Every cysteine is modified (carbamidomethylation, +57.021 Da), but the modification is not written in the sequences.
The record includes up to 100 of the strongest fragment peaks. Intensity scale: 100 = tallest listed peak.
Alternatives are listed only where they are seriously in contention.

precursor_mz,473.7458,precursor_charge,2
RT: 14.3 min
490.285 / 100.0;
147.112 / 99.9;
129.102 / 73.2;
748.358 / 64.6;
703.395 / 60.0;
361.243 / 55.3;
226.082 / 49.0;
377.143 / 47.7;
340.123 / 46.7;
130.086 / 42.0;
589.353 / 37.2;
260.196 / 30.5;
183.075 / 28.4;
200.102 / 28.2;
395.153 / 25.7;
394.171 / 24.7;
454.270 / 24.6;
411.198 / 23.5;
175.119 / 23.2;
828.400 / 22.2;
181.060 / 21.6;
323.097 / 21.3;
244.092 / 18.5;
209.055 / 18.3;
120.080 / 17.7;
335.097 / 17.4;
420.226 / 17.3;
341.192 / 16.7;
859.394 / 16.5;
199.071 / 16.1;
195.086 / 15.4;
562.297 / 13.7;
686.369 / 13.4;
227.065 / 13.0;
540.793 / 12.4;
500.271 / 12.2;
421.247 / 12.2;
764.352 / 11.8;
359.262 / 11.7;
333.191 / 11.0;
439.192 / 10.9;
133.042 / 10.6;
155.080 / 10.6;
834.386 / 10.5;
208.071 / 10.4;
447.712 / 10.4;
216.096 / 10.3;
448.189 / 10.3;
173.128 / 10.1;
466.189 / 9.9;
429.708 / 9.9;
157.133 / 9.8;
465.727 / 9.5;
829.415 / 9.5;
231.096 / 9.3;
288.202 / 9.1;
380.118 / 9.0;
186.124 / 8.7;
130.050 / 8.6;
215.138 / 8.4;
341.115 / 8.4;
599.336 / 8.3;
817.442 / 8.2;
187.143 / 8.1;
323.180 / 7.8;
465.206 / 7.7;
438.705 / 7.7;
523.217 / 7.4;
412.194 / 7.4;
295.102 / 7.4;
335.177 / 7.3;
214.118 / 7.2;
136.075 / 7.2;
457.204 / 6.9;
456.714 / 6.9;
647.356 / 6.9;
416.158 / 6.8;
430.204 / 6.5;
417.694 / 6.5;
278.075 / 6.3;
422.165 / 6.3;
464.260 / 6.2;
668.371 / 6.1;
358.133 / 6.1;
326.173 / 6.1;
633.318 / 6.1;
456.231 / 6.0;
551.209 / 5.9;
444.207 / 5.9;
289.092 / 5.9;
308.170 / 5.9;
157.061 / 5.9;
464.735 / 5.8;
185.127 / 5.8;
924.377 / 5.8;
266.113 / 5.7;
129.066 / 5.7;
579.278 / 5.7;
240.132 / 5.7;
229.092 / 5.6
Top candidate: ENNVETLK
Confidence: 0.99
Mods: none | Share of listed intensity explained: 41% | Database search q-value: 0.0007 | Protein: Fatty acid synthase (fasn-1, P91871) | Residues: 511-518 | Neutral mass: 945.477 Da | Stretches of unproven order: none
Ions assigned:
147.11: y_1
260.20: y_2
361.24: y_3
490.29: y_4
589.35: y_5
703.40: y_6
817.44: y_7
244.09: b_2
358.13: b_3
457.20: b_4
129.10: y_1-H2O
130.09: y_1-NH3
686.37: y_6-NH3
226.08: b_2-H2O
227.07: b_2-NH3
340.12: b_3-H2O
439.19: b_4-H2O
216.10: a_2
464.74: precursor-H2O++
444.21: internal NVET

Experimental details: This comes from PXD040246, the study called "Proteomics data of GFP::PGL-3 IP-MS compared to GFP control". The biological material was derived from Caenorhabditis elegans. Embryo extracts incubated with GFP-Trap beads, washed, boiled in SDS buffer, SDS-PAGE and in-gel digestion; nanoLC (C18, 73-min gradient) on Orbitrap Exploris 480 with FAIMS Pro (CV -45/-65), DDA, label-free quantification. Sample conditions: material: embryos; treatment: heat stress (26 °C); extract: GFP-Trap immunoprecipitation. The enzyme used for digestion was trypsin. Instrument: Orbitrap Exploris 480 (fragmentation by HCD).